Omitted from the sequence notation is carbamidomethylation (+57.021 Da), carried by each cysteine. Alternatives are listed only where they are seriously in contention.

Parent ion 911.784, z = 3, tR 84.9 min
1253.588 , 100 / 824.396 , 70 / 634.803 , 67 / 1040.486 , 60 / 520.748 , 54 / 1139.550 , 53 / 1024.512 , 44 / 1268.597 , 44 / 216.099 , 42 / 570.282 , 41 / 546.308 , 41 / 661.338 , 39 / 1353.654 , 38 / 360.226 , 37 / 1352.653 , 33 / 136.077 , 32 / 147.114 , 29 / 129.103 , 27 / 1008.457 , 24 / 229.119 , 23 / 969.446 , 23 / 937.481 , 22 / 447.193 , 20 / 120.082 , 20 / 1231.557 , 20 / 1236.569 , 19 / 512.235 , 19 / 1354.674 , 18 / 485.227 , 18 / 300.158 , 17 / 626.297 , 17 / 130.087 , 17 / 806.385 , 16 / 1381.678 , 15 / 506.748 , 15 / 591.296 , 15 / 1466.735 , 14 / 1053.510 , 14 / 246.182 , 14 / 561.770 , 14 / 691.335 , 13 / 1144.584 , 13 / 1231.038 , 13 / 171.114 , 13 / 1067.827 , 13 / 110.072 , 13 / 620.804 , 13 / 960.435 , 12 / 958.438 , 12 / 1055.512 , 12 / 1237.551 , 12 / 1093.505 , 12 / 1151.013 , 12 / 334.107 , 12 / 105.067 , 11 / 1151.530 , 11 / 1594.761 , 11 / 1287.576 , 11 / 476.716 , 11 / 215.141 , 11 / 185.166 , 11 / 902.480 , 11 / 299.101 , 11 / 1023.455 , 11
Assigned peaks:
immonium F	120.082
y1-18	129.103
y1-17	130.087
immonium Y	136.077
y1	147.114
int. AV	171.114
b2	216.099
int. VE	229.119
y2	246.182
int. AVE	300.158
y3	360.226
b9-17^2	476.716
b9^2	485.227
b10-17^2	512.235
b10^2	520.748
y4	546.308
b11-17^2	561.770
b11^2	570.282
b12-17^2	626.297
b12^2	634.803
y5	661.338
b13^2	691.335
b8	806.385
y6	824.396
y7	937.481
b9	969.446
b10-17	1023.455
y8	1024.512
b10	1040.486
b11	1139.550
y10-17	1236.569
y10	1253.588
b12	1268.597
y11	1352.653
y11 isotope	1353.654
b13	1381.678
Rank 1: SQSFKGGNYAVELVNDSLYDWNVK, probability 0.99
Modified residues: none
Formula: C123H181N31O40
Calculated mass: 2732.3082 Da
Matched intensity: 75%
Bonds covered: 16 of 23
Protein match: Ubiquitin-conjugating enzyme E2 Q1 (UBE2Q1, Q7Z7E8)

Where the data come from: Biological source: Homo sapiens. Recorded for this sample: extract: whole proteome; method: triplex SILAC (light/medium/heavy), basic reversed-phase fractionation, Q Exactive; silac mix: light DMSO, medium lenalidomide 1 uM, heavy lenalidomide 10 uM; fraction: 15. Enzyme: trypsin. The fragmentation method was HCD.